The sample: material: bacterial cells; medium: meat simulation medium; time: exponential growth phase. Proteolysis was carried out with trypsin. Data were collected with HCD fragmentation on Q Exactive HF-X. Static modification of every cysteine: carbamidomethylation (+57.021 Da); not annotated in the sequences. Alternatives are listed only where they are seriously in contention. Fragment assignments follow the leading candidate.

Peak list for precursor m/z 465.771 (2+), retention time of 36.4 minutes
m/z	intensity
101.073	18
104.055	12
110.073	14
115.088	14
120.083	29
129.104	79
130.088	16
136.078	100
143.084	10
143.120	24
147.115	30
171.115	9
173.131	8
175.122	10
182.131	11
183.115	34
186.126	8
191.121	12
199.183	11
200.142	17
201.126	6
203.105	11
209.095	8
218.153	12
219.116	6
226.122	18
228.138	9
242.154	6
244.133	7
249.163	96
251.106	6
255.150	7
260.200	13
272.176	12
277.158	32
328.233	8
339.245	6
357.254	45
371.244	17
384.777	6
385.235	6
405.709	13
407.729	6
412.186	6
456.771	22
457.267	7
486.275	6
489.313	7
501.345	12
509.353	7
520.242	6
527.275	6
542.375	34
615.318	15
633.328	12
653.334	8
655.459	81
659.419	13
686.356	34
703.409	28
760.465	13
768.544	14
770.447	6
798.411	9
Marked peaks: 147.115 = y1 +K, 260.200 = y2 +I, 200.142 = b2 +KA, 130.088 = y1-17, 182.131 = b2-18, 183.115 = b2-17, 653.334 = b6-18
Likeliest peptide: KADEVQIK - weak
Measured neutral mass: 929.527 Da